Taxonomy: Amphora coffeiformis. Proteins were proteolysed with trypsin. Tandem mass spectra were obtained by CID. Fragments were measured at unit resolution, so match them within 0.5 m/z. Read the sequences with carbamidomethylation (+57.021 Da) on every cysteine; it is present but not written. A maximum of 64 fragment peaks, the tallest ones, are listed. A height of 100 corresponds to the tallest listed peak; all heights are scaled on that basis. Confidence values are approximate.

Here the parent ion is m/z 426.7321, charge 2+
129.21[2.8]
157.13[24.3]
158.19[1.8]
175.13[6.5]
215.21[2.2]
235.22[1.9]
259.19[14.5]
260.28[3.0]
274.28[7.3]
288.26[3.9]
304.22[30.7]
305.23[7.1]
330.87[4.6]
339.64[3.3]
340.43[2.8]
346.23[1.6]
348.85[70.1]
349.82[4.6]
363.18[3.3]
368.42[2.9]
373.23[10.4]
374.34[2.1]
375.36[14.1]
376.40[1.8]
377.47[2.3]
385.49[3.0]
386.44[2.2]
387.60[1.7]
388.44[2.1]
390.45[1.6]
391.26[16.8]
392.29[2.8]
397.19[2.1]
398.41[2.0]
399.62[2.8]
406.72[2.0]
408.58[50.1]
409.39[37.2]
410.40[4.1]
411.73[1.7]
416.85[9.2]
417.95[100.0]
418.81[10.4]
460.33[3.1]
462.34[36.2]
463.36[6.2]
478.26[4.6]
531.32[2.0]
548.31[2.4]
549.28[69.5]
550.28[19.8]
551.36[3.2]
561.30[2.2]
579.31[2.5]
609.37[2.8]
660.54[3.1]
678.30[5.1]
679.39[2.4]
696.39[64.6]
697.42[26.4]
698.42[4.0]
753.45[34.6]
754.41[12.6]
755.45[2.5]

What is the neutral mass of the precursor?
That works out to 851.450 Da: (m/z − 1.00728) × 2.

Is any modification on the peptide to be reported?
No, there is none to report.

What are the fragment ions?
- 129.21: a2+
- 157.13: b2+
- 175.13: y1+
- 274.28: y2+
- 304.22: b3+
- 348.85: y6++
- 373.23: b4-H2O+
- 374.34: b4-H2O+ isotope
- 375.36: y3+
- 376.40: y3+ isotope
- 391.26: b4+
- 392.29: b4+ isotope
- 417.95: parent-H2O++
- 460.33: b5-H2O+
- 462.34: y4+
- 463.36: y4+ isotope
- 478.26: b5+
- 531.32: y5-H2O+
- 549.28: y5+
- 550.28: y5+ isotope
- 561.30: b6-H2O+
- 579.31: b6+
- 678.30: b7+
- 696.39: y6+
- 697.42: y6+ isotope
- 753.45: y7+
- 754.41: y7+ isotope

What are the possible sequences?
  VGFSSTVR	99%

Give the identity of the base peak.
Ion parent-H2O++ is the peak at m/z 417.95: the whole peptide after loss of water.

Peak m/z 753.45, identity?
The signal at m/z 753.45 is annotated y7+: the last 7 residues (GFSSTVR), charge 1+.

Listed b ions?
b2, b3, b4, b5, b6 and b7.